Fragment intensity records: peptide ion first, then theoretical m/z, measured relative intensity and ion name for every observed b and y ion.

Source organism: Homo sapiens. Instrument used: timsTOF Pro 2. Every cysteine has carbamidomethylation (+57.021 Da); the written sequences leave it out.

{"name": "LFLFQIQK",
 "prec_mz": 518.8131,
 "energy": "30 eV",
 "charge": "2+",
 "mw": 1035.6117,
 "peaks": {"261.160": [100, "b2"],"275.171": [97, "y2"],"663.382": [85, "y5"],"776.466": [83, "y6"],"923.535": [73, "y7"]}}

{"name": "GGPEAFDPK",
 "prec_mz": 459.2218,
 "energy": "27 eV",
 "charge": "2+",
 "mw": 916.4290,
 "peaks": {"244.166": [92, "y2"],"506.261": [51, "y4"],"559.251": [59, "b6"],"577.298": [85, "y5"],"674.278": [28, "b7"],"706.341": [100, "y6"],"803.393": [68, "y7"]}}

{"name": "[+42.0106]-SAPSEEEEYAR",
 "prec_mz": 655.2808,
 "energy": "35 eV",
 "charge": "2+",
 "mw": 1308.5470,
 "peaks": {"409.219": [43, "y3"],"514.214": [100, "b5"],"796.347": [44, "y6"],"901.342": [68, "b8"],"925.390": [15, "y7"],"1064.406": [32, "b9"],"1109.475": [11, "y9"]}}

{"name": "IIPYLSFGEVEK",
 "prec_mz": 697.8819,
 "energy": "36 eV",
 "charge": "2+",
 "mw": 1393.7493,
 "peaks": {"227.175": [72, "b2"],"324.228": [71, "b3"],"487.292": [43, "b4"],"561.288": [74, "y5"],"708.356": [93, "y6"],"795.388": [35, "y7"],"908.472": [42, "y8"],"1071.536": [49, "y9"],"1168.589": [100, "y10"]}}

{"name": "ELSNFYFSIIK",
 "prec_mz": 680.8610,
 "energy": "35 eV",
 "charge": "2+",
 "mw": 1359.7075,
 "peaks": {"373.281": [45, "y3"],"460.313": [81, "y4"],"607.381": [96, "y5"],"770.445": [100, "y6"],"917.513": [27, "y7"],"1031.556": [60, "y8"],"1101.525": [45, "b9"],"1118.588": [55, "y9"]}}

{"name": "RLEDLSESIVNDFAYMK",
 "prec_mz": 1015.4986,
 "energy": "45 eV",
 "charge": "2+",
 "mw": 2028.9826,
 "peaks": {"278.153": [76, "y2"],"441.217": [100, "y3"],"512.254": [56, "y4"],"514.262": [69, "b4"],"659.322": [73, "y5"],"843.421": [49, "b7"],"987.460": [28, "y8"],"1043.537": [47, "b9"],"1100.544": [41, "y9"],"1142.605": [40, "b10"],"1371.675": [15, "b12"],"1518.743": [62, "b13"],"1589.781": [19, "b14"]}}

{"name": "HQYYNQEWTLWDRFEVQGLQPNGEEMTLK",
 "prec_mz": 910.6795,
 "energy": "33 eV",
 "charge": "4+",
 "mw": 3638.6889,
 "peaks": {"509.747": [100, "y9²⁺"],"807.392": [15, "y7"],"963.396": [39, "b7"],"1018.487": [56, "y9"],"1098.500": [50, "b16²⁺"],"1146.546": [69, "y10"],"1191.040": [71, "b18²⁺"],"1311.612": [77, "b20²⁺"]}}

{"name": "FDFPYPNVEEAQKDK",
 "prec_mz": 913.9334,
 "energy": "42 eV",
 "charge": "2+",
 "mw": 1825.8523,
 "peaks": {"390.235": [44, "y3"],"410.171": [100, "b3"],"507.224": [49, "b4"],"518.293": [95, "y4"],"670.287": [26, "b5"],"718.373": [62, "y6"],"847.416": [25, "y7"],"1157.580": [36, "y10"],"1238.536": [64, "b10"],"1417.696": [57, "y12"],"1680.754": [50, "b14"]}}

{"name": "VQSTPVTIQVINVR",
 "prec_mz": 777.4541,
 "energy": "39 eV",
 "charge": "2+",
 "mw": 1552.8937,
 "peaks": {"274.187": [81, "y2"],"315.166": [9, "b3"],"388.230": [84, "y3"],"416.214": [73, "b4"],"600.383": [100, "y5"],"728.441": [99, "y6"],"826.467": [94, "b8"],"841.525": [74, "y7"],"942.573": [64, "y8"],"1138.694": [56, "y10"],"1326.774": [86, "y12"]}}

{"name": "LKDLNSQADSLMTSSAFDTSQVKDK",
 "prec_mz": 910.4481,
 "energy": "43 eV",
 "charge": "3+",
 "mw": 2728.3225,
 "peaks": {"390.235": [41, "y3"],"470.297": [57, "b4"],"584.340": [47, "b5"],"593.309": [59, "b11²⁺"],"613.307": [55, "y11²⁺"],"617.362": [43, "y5"],"658.829": [62, "b12²⁺"],"704.394": [50, "y6"],"707.346": [81, "y13²⁺"],"709.353": [70, "b13²⁺"],"772.867": [42, "y14²⁺"],"799.431": [77, "b7"],"805.441": [33, "y7"],"870.468": [51, "b8"],"872.925": [55, "y16²⁺"],"905.438": [100, "b17²⁺"],"920.468": [62, "y8"],"962.951": [63, "b18²⁺"],"985.495": [43, "b9"],"1013.475": [52, "b19²⁺"],"1029.986": [42, "y19²⁺"],"1067.537": [43, "y9"],"1072.527": [60, "b10"],"1073.502": [27, "y20²⁺"],"1130.524": [64, "y21²⁺"],"1138.574": [50, "y10"],"1185.611": [44, "b11"],"1187.066": [61, "y22²⁺"],"1225.606": [12, "y11"],"1244.579": [86, "y23²⁺"],"1292.116": [55, "b24²⁺"],"1312.638": [42, "y12"],"1316.651": [45, "b12"],"1413.686": [24, "y13"],"1544.726": [35, "y14"]}}

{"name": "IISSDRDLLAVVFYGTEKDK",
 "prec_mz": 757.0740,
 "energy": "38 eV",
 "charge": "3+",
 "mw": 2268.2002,
 "peaks": {"390.235": [18, "y3"],"420.709": [27, "y7²⁺"],"450.743": [16, "b8²⁺"],"494.243": [50, "y8²⁺"],"507.285": [11, "b9²⁺"],"516.266": [19, "b5"],"519.277": [13, "y4"],"542.803": [38, "b10²⁺"],"543.777": [29, "y9²⁺"],"592.338": [68, "b11²⁺"],"593.311": [40, "y10²⁺"],"620.325": [24, "y5"],"628.830": [27, "y11²⁺"],"641.872": [24, "b12²⁺"],"672.367": [21, "b6"],"677.346": [78, "y6"],"685.372": [3, "y12²⁺"],"715.406": [28, "b13²⁺"],"787.394": [9, "b7"],"825.448": [5, "b15²⁺"],"840.410": [100, "y7"],"877.478": [14, "y15²⁺"],"900.479": [29, "b8"],"978.507": [28, "y17²⁺"],"987.478": [72, "y8"],"1013.563": [17, "b9"],"1022.023": [41, "y18²⁺"],"1062.055": [25, "b19²⁺"],"1078.565": [20, "y19²⁺"],"1084.600": [49, "b10"],"1086.547": [11, "y9"],"1183.668": [11, "b11"],"1185.615": [20, "y10"],"1256.652": [16, "y11"],"1282.737": [38, "b12"],"1429.805": [8, "b13"],"1649.890": [12, "b15"]}}

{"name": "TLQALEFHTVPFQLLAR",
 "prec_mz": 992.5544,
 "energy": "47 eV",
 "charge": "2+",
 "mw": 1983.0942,
 "peaks": {"343.198": [49, "b3"],"414.235": [19, "b4"],"472.324": [51, "y4"],"527.319": [28, "b5"],"656.361": [100, "b6"],"803.430": [23, "b7"],"844.504": [31, "y7"],"940.489": [28, "b8"],"943.572": [24, "y8"],"1041.536": [16, "b9"],"1044.620": [38, "y9"],"1140.605": [45, "b10"],"1181.679": [27, "y10"],"1237.658": [16, "b11"],"1328.747": [46, "y11"],"1457.790": [59, "y12"],"1512.785": [28, "b13"],"1625.869": [3, "b14"]}}